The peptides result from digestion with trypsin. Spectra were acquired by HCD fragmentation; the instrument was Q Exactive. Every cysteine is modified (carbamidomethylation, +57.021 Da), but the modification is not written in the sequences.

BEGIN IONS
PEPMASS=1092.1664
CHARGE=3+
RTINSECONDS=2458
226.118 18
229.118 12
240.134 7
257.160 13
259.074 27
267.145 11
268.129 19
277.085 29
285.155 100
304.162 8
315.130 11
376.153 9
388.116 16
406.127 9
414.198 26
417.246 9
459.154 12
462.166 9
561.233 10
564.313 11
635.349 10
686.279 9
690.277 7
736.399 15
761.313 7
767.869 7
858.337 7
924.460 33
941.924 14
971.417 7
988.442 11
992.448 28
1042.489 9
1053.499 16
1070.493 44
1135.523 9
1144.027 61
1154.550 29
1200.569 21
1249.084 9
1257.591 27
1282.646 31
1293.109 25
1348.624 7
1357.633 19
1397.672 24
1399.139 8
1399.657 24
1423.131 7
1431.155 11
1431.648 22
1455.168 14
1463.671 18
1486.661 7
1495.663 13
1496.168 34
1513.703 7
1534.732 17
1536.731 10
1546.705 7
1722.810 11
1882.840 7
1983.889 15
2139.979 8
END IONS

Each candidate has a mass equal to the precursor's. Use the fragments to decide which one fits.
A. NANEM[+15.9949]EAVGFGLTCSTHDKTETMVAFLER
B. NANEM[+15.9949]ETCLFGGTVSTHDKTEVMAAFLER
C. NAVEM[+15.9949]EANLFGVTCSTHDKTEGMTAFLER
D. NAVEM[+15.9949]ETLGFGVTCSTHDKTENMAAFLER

Option: C; peptide: NAVEM[+15.9949]EANLFGVTCSTHDKTEGMTAFLER. The number of matched b and y ions is 5 for A, 4 for B, 32 for C and 12 for D.

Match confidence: 99%
Peaks accounted for:
b3	285.155
y20++	1144.027
y19++	1070.493
y26++ isotope	1496.168
y8	924.460
y11	1282.646
int. EM[+15.9949]	277.085
y10	1154.550
y17++	992.448
y22++	1257.591
int. EM[+15.9949]-H2O	259.074
b4	414.198
y23++	1293.109
y12	1397.672
y25++ isotope	1431.648
y21++	1200.569
y24++	1357.633
b3-NH3	268.129
y26-CH4SO++	1463.671
y13	1534.732
int. EM[+15.9949]E-H2O	388.116
y9	1053.499
y17	1983.889
y6	736.399
y16++	941.924
y26++	1495.663
a3	257.160
int. VE	229.118
y4	564.313
b9	988.442
int. EAN	315.130
y15	1722.810
y25++	1431.155
b3-H2O	267.145
b5	561.233
y5	635.349
y3	417.246
int. EM[+15.9949]E	406.127
y22-NH3++	1249.084
int. VEM[+15.9949]	376.153
int. M[+15.9949]EAN	462.166
y19	2139.979
y2	304.162
b9-NH3	971.417
b6	690.277
b8-NH3	858.337
y26-H2O++	1486.661
y16	1882.840
y24-H2O++	1348.624
b7	761.313
y13++	767.869